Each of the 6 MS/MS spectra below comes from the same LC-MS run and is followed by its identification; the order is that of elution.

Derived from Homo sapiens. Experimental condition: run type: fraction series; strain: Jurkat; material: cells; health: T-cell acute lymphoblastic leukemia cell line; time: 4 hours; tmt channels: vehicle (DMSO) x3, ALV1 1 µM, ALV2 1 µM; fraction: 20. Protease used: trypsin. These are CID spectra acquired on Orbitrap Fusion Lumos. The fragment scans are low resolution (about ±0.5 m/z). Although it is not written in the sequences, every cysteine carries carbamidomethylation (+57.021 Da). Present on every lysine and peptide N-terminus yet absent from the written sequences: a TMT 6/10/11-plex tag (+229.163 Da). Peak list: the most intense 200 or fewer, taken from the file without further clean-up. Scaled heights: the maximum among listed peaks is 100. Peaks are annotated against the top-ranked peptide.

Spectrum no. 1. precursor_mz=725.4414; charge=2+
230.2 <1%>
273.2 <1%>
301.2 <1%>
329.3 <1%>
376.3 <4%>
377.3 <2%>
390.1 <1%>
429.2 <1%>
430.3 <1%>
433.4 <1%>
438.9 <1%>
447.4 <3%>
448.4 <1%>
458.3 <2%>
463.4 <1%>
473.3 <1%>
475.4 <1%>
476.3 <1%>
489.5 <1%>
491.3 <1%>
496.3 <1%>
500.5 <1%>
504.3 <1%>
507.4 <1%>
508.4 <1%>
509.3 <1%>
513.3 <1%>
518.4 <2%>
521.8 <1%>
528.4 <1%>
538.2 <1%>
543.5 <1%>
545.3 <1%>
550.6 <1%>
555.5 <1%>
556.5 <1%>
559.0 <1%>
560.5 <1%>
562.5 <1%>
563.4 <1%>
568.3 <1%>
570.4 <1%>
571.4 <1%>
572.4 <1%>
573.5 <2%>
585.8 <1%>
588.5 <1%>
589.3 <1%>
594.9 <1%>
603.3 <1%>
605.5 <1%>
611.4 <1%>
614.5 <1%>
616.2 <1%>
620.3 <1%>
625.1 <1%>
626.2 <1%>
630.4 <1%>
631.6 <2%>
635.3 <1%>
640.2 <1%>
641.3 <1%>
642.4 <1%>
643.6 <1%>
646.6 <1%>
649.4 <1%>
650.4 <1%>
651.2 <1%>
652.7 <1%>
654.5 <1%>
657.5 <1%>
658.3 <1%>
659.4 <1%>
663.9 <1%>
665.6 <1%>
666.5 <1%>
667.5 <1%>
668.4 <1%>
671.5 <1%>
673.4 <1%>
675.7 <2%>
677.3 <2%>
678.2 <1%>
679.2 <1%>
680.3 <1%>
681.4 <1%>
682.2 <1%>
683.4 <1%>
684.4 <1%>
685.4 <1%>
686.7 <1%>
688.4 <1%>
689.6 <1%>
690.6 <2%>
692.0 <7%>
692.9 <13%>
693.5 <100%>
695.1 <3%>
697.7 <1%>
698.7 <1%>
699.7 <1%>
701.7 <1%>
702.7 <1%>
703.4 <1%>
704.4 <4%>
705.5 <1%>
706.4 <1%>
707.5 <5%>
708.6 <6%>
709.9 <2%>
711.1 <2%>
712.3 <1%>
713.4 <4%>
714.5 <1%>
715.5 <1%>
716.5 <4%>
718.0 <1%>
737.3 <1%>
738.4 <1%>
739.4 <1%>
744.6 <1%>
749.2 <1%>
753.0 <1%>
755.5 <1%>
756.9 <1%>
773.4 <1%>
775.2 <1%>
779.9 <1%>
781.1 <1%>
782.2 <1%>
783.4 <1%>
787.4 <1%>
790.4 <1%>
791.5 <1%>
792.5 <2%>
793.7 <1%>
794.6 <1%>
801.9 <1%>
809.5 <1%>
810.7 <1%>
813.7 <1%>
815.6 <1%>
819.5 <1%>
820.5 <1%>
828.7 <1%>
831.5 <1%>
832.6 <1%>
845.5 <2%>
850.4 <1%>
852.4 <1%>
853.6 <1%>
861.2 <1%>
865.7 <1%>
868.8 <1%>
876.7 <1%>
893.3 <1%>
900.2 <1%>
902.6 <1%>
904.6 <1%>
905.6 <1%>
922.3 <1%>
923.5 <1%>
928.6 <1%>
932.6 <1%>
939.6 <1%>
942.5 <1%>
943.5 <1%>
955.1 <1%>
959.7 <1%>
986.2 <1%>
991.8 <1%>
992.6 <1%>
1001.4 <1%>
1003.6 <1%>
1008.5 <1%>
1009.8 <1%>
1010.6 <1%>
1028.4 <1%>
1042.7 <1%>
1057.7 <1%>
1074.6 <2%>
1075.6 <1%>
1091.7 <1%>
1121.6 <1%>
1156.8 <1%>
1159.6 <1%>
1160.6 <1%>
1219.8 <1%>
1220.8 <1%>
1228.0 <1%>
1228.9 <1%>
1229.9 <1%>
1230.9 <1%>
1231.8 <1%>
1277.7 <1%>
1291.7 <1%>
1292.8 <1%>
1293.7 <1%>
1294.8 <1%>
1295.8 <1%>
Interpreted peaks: 376.3 = y1, 447.4 = y2, 518.4 = y3, 458.3 = b2, 716.5 = parent-H2O 2+
Best match: VEM[+15.9949]TIIAAK
Confidence: 90%
PTMs: oxidation on M3; Elemental formula: C59[13C]8H118N12[15N]2O18S; Matched intensity: 5%; Protein match: DNA-directed RNA polymerase III subunit RPC6 (POLR3F, Q9H1D9); Precursor neutral mass: 1448.868 Da

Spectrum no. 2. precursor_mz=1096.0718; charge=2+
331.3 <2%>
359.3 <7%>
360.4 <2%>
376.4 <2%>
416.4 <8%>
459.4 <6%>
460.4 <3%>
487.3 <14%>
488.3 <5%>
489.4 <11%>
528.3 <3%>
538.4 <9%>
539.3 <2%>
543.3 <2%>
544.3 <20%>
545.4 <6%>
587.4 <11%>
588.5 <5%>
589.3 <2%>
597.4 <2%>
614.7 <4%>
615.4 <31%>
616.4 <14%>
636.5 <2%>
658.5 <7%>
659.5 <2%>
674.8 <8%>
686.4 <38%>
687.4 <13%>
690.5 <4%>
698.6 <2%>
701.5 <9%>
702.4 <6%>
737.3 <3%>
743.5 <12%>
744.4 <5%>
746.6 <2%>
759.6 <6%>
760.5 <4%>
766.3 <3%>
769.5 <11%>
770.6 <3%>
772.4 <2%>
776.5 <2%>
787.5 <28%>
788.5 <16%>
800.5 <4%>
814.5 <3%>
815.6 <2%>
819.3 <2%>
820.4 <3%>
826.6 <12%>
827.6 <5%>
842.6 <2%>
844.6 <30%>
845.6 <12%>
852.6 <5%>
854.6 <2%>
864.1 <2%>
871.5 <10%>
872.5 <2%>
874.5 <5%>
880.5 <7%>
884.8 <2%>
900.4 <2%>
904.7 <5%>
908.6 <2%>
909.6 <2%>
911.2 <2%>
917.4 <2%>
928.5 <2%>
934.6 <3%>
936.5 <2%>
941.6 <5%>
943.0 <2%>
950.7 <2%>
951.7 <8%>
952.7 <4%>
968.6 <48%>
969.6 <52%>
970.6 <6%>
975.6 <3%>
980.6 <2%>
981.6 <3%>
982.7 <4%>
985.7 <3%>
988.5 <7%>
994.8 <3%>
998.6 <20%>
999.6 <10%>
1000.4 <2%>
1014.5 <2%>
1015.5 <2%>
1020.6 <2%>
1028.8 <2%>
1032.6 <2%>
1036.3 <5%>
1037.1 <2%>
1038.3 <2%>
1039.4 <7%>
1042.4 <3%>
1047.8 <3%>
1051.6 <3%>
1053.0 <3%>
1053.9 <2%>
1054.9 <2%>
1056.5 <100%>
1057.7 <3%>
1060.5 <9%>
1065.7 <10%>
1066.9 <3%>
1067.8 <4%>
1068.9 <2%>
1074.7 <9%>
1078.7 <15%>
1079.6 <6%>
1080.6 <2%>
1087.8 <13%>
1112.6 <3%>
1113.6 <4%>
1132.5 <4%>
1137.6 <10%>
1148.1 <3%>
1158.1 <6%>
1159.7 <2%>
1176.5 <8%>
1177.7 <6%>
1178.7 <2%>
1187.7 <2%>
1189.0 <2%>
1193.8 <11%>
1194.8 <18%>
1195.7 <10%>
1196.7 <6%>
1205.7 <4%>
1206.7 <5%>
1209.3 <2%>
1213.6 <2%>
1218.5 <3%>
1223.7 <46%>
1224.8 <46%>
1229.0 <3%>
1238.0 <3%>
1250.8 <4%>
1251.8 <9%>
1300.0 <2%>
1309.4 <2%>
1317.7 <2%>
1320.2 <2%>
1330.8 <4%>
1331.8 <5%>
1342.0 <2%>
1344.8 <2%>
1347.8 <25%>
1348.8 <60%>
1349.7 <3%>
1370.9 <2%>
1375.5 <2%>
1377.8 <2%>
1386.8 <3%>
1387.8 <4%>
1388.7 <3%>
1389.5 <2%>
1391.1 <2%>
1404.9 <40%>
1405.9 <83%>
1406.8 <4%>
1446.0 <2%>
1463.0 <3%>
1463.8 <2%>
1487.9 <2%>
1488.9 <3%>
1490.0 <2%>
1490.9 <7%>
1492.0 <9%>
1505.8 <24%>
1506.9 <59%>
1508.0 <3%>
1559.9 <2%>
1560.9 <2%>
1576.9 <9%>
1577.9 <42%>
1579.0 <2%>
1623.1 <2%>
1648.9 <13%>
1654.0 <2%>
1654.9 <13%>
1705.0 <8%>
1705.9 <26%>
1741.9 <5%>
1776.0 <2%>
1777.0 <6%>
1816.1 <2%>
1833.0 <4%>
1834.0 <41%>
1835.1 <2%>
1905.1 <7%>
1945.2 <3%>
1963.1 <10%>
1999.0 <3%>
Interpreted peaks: 538.4 = y4, 701.5 = y5, 814.5 = y6, 871.5 = y7, 968.6 = y8, 1193.8 = y10, 1250.8 = y11, 1347.8 = y12, 1404.9 = y13, 1505.8 = y14, 1576.9 = y15, 1705.0 = y17, 1776.0 = y18, 1833.0 = y19, 359.3 = b1, 416.4 = b2, 487.3 = b3, 544.3 = b4, 615.4 = b5, 686.4 = b6, 787.5 = b7, 844.6 = b8, 941.6 = b9, 998.6 = b10, 1223.7 = b12, 1377.8 = b14, 1490.9 = b15, 1078.7 = y9-H2O, 1330.8 = y12-NH3, 1386.8 = y13-H2O, 1387.8 = y13-NH3, 1487.9 = y14-H2O, 1559.9 = y15-NH3, 769.5 = b7-H2O, 826.6 = b8-H2O, 980.6 = b10-H2O, 1205.7 = b12-H2O, 1206.7 = b12-NH3, 331.3 = a1, 459.4 = a3, 587.4 = a5, 658.5 = a6, 759.6 = a7, 360.4 = b1 M+1, 488.3 = b3 M+1, 539.3 = y4 M+1, 545.4 = b4 M+1, 616.4 = b5 M+1, 687.4 = b6 M+1, 770.6 = b7-H2O M+1, 788.5 = b7 M+1, 827.6 = b8-H2O M+1, 845.6 = b8 M+1, 872.5 = y7 M+1, 999.6 = b10 M+1, 1388.7 = y13-NH3 M+1, 1560.9 = y15-NH3 M+1
Best match: EGAGAATGPGPQPGLYSYIR
Confidence: 99%
PTMs: only the fixed ones; Elemental formula: C95[13C]4H152N25[15N]O30; Matched intensity: 39%; Protein match: tRNA (uracil-5-)-methyltransferase homolog A (TRMT2A, Q8IZ69); Precursor neutral mass: 2190.129 Da

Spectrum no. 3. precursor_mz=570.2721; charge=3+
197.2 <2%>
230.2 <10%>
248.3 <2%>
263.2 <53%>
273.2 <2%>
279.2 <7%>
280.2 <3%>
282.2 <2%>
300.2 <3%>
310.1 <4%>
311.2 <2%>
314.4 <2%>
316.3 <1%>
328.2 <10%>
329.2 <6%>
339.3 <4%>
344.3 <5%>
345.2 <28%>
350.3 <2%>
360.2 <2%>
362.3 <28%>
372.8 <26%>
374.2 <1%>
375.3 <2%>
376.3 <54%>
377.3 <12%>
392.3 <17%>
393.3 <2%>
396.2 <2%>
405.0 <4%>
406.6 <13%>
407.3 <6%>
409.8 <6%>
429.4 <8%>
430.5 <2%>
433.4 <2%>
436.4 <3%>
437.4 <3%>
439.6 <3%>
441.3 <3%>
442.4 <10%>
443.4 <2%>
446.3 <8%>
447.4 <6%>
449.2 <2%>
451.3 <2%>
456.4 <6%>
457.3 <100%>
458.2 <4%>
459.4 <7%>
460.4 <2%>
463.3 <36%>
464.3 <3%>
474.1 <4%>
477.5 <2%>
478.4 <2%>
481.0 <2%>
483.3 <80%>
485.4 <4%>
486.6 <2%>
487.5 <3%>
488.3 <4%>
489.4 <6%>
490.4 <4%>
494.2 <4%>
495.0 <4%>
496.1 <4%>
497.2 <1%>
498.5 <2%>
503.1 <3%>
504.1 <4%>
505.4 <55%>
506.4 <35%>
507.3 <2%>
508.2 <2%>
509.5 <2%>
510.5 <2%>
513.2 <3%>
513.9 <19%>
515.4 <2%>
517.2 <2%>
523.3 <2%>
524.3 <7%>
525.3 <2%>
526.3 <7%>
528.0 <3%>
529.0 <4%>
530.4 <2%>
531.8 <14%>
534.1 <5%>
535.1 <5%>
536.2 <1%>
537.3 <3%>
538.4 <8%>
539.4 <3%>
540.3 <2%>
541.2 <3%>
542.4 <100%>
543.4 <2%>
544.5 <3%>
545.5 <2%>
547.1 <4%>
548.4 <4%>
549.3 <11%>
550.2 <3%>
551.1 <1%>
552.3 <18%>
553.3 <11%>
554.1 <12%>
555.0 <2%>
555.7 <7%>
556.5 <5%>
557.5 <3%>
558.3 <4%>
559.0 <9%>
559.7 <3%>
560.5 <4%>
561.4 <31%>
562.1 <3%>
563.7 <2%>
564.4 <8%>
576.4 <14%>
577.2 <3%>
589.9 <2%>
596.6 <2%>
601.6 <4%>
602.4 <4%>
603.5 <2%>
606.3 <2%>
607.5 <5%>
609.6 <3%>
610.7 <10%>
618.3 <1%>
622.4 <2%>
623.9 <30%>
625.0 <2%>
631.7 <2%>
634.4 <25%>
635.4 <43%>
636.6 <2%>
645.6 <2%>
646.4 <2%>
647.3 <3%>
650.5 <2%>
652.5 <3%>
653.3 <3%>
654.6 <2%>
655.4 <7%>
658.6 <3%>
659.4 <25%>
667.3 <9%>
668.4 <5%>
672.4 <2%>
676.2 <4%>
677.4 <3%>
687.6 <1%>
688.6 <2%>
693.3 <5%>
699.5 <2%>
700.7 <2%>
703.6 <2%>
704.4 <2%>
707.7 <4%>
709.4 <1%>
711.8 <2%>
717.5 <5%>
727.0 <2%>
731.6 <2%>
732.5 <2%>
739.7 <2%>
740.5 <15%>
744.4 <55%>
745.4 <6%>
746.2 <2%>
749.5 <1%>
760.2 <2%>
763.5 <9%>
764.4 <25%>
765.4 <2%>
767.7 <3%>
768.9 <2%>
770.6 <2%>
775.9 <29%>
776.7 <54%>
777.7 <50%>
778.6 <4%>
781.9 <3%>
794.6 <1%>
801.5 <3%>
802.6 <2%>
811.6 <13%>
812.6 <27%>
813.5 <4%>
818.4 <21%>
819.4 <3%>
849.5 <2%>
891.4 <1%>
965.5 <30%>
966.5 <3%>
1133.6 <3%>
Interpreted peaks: 392.3 = y3, 463.3 = y4, 576.4 = y5, 647.3 = y6, 744.4 = y7, 372.8 = y7 2+, 655.4 = b3, 818.4 = b4, 965.5 = b5, 531.8 = b6 2+, 1133.6 = b7, 623.9 = b8 2+, 659.4 = b9 2+, 446.3 = y8 2+ or y4-NH3, 564.4 = parent-H2O 3+, 393.3 = y3 M+1, 577.2 = y5 M+1, 745.4 = y7 M+1, 819.4 = b4 M+1, 966.5 = b5 M+1
Best match: FDYYM[+15.9949]PAIAGCR
Confidence: 90%
PTMs: oxidation on M5; Elemental formula: C74[13C]4H114N17[15N]O21S2; Matched intensity: 18%; Protein match: Adenosine deaminase (ADA, P00813); Precursor neutral mass: 1707.794 Da

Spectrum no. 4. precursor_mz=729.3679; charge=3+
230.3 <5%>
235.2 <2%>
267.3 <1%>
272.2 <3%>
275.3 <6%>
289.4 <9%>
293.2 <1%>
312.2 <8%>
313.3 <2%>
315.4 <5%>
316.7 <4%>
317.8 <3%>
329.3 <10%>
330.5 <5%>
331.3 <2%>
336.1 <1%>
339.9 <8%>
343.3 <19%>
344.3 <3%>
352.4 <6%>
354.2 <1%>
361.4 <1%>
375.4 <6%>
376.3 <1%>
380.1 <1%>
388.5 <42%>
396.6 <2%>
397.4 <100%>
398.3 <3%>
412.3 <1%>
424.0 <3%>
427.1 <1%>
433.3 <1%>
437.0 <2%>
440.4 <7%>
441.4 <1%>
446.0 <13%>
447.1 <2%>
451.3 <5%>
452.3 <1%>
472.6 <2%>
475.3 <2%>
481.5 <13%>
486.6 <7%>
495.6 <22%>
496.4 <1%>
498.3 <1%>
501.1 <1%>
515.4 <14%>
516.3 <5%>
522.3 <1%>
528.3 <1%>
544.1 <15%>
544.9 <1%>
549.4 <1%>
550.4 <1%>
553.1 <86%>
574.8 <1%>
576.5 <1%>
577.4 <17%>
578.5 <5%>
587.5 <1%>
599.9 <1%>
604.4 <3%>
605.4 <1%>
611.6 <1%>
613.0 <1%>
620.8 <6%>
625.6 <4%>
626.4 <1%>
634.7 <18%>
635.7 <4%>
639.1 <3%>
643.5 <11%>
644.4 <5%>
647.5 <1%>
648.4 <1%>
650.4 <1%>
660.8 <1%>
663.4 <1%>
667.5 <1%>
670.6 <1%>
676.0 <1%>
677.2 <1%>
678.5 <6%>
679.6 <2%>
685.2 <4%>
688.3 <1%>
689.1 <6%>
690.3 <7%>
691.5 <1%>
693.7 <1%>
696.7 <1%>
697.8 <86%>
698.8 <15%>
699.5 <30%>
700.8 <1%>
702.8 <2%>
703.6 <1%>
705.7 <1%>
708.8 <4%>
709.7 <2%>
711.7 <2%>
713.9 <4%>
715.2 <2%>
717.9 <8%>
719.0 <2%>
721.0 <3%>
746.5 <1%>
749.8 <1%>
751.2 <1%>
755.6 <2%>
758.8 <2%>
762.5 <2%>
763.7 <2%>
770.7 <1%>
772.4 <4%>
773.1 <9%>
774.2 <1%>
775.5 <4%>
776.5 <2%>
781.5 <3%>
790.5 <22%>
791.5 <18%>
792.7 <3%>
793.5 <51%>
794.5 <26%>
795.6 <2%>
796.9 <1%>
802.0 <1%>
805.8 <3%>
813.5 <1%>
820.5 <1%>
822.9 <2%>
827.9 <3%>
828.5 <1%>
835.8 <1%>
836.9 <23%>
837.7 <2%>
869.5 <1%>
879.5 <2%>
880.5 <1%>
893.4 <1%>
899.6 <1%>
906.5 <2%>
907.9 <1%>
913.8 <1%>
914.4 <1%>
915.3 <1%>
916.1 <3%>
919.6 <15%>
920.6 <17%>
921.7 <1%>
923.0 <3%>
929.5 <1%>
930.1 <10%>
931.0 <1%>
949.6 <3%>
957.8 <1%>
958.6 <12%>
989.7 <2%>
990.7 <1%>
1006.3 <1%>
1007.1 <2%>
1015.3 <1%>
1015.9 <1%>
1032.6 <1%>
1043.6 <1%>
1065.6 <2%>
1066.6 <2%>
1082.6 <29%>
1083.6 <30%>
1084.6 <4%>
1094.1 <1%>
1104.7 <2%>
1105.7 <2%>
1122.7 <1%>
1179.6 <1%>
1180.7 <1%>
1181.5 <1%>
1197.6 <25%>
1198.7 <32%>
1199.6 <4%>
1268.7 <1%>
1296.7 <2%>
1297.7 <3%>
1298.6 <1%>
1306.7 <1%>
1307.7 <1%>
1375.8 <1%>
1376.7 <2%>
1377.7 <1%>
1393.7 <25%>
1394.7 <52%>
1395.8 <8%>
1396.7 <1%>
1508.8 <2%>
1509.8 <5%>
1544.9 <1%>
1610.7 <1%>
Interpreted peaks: 272.2 = y2, 329.3 = y3, 515.4 = y4, 643.5 = y5, 790.5 = y6, 919.6 = y7, 1082.6 = y8, 1197.6 = y9, 1296.7 = y10, 1393.7 = y11, 697.8 = y11 2+, 343.3 = b1, 440.4 = b2, 577.4 = b3, 289.4 = b3 2+, 678.5 = b4, 339.9 = b4 2+, 793.5 = b5, 397.4 = b5 2+, 446.0 = b6 2+, 495.6 = b7 2+, 553.1 = b8 2+, 634.7 = b9 2+, 836.9 = b12 2+, 312.2 = y3-NH3, 1376.7 = y11-NH3, 775.5 = b5-H2O, 388.5 = b5-H2O 2+, 544.1 = b8-H2O 2+, 920.6 = b13-H2O 2+, 315.4 = a1, 441.4 = b2 M+1, 516.3 = y4 M+1, 578.5 = b3 M+1, 644.4 = y5 M+1, 679.6 = b4 M+1, 776.5 = b5-H2O M+1, 794.5 = b5 M+1, 1377.7 = y11-NH3 M+1
Best match: IPHTDPVDYEFQWGPR
Confidence: 99%
PTMs: only the fixed ones; Elemental formula: C99[13C]4H145N24[15N]O28; Matched intensity: 60%; Protein match: Non-structural maintenance of chromosomes element 3 homolog (NSMCE3, Q96MG7); Precursor neutral mass: 2185.082 Da

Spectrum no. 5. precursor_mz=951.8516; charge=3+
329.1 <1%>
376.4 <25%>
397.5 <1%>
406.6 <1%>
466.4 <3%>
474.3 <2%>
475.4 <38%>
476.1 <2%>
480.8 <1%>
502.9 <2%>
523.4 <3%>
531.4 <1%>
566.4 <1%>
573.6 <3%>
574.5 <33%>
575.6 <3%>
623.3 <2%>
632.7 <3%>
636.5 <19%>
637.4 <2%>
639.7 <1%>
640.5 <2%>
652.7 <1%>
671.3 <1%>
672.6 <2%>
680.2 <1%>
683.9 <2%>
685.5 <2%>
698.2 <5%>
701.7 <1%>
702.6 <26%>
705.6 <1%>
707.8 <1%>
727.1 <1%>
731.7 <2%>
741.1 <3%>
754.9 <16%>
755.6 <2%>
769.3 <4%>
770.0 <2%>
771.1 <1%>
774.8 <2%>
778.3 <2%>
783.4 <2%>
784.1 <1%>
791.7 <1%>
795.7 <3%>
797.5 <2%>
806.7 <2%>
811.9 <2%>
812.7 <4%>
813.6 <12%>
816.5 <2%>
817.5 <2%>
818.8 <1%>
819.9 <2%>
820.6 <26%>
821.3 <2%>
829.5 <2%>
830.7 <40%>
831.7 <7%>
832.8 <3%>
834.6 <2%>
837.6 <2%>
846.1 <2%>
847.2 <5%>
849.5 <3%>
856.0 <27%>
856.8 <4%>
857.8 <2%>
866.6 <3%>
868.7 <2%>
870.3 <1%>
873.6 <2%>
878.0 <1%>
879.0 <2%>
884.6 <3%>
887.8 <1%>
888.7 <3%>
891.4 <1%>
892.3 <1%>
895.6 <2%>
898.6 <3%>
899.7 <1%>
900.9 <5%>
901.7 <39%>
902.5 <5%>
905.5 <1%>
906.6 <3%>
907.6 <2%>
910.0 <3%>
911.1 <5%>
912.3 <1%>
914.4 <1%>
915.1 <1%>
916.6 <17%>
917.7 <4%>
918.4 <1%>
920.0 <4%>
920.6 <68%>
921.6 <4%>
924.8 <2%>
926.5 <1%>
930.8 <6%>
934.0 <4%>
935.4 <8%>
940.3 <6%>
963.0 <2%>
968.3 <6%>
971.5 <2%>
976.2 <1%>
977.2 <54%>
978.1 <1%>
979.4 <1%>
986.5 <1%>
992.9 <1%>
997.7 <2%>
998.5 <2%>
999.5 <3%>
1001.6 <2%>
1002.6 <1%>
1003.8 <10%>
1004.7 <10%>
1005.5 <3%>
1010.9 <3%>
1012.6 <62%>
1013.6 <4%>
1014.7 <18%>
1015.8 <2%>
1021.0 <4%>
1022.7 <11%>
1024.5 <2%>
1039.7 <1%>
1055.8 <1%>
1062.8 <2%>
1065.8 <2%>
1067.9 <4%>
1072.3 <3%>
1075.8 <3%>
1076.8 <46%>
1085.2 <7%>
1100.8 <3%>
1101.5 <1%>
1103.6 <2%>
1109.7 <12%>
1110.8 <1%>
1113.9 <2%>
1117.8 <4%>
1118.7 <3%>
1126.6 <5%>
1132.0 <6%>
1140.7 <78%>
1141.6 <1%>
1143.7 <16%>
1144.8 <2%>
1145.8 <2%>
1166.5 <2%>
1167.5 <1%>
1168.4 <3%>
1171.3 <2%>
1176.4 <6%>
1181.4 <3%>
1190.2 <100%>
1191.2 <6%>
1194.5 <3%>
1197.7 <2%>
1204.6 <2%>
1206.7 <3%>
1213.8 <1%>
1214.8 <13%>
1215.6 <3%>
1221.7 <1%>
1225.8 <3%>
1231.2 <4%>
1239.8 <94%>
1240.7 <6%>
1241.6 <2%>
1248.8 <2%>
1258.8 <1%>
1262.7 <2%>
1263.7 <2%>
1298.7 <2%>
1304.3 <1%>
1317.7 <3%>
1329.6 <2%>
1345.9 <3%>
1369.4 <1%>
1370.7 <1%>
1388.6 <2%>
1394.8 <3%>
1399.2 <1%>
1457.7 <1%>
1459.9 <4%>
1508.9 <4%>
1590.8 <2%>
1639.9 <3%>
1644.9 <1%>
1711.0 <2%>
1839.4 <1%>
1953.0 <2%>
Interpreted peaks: 376.4 = y1, 475.4 = y2, 574.5 = y3, 702.6 = y4, 830.7 = y5, 901.7 = y6, 1014.7 = y7, 1143.7 = y8, 1214.8 = y9, 1345.9 = y10, 1459.9 = y11, 916.6 = y15 2+, 1109.7 = y19 2+, 466.4 = b2, 523.4 = b3, 636.5 = b4, 1022.7 = b8, 1206.7 = b10, 1394.8 = b12, 1508.9 = b13, 754.9 = b13 2+, 1639.9 = b14, 820.6 = b14 2+, 856.0 = b15 2+, 920.6 = b16 2+, 1953.0 = b17, 977.2 = b17 2+, 1012.6 = b18 2+, 1076.8 = b19 2+, 1140.7 = b20 2+, 1190.2 = b21 2+, 1239.8 = b22 2+, 685.5 = y4-NH3, 813.6 = y5-NH3, 884.6 = y6-NH3, 1003.8 = b18-H2O 2+, 575.6 = y3 M+1, 637.4 = b4 M+1, 831.7 = y5 M+1, 1015.8 = y7 M+1, 1144.8 = y8 M+1, 1215.6 = y9 M+1
Best match: VHGLPTTSPSGMNMAELAQQVVK
Confidence: 99%
PTMs: only the fixed ones; Elemental formula: C118[13C]8H211N31[15N]2O37S2; Matched intensity: 71%; Protein match: Transcription factor EB (TFEB, P19484); Precursor neutral mass: 2852.533 Da

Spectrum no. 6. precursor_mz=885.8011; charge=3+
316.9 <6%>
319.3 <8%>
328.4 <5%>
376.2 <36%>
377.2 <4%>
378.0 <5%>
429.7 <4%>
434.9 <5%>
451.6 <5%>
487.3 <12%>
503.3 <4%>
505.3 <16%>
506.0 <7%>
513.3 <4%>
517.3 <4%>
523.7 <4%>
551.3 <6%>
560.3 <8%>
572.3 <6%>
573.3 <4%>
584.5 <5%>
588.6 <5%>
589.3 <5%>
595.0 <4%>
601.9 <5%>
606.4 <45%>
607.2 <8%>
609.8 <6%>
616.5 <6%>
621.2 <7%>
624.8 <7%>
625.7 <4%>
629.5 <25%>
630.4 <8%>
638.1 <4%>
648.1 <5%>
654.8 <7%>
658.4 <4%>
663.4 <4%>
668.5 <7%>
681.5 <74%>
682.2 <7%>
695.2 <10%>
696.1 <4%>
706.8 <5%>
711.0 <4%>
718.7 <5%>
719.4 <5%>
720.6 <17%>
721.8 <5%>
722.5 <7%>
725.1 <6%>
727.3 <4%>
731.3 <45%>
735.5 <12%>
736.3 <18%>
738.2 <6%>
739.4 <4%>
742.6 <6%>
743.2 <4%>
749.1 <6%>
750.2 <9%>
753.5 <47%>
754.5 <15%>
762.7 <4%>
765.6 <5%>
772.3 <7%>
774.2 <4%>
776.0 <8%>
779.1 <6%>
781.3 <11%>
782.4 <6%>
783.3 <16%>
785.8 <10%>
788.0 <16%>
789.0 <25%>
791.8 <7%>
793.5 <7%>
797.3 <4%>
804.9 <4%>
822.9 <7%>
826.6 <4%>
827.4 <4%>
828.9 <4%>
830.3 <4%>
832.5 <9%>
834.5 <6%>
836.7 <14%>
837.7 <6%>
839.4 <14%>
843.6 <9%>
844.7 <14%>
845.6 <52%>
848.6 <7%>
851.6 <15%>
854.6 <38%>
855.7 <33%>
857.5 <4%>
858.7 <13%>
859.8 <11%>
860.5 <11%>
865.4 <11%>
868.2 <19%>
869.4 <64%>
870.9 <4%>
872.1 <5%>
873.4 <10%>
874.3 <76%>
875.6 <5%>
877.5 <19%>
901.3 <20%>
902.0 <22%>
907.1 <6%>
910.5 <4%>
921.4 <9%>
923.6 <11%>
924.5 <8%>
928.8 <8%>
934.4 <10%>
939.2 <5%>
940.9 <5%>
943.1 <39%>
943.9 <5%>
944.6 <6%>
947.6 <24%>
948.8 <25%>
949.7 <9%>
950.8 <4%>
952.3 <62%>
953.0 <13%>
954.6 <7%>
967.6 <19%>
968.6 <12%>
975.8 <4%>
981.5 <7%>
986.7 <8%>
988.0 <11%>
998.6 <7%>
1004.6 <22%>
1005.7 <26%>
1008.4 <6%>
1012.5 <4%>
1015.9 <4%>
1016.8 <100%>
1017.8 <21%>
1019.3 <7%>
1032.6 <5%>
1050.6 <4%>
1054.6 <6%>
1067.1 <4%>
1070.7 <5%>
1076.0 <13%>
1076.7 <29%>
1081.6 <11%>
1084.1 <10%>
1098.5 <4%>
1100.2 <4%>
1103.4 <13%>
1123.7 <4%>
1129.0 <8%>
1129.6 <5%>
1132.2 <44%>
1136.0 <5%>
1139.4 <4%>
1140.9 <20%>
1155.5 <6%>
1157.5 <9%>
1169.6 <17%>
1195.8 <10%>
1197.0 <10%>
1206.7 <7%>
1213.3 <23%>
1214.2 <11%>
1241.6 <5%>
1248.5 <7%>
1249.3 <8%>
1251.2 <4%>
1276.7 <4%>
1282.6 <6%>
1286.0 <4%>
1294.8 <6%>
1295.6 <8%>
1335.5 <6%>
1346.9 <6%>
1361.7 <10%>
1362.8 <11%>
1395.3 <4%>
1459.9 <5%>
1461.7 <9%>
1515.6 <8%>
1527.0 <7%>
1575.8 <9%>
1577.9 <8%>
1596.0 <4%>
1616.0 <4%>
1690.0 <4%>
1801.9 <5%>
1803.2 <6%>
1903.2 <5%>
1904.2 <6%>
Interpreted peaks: 319.3 = y3, 376.2 = y4, 505.3 = y5, 606.4 = y6, 753.5 = y7, 854.6 = y8, 967.6 = y9, 1195.8 = y11, 1294.8 = y12, 826.6 = y15 2+, 719.4 = b5, 834.5 = b6, 947.6 = b7, 1004.6 = b8, 1361.7 = b11, 681.5 = b11 2+, 731.3 = b12 2+, 1575.8 = b13, 1903.2 = b16, 952.3 = b16 2+, 1140.9 = b19 2+, 735.5 = y7-H2O, 986.7 = b8-H2O, 943.1 = b16-H2O 2+, 1016.8 = b17-H2O 2+, 377.2 = y4 M+1, 607.2 = y6 M+1, 754.5 = y7 M+1, 968.6 = y9 M+1, 1197.0 = y11 M+1, 1362.8 = b11 M+1, 1904.2 = b16 M+1
Best match: EGGVFDLGPFIVDLITFTEGSGR
Confidence: 99%
PTMs: only the fixed ones; Elemental formula: C119[13C]4H188N27[15N]O37; Matched intensity: 32%; Protein match: Interferon regulatory factor 3 (IRF3, Q14653); Precursor neutral mass: 2654.381 Da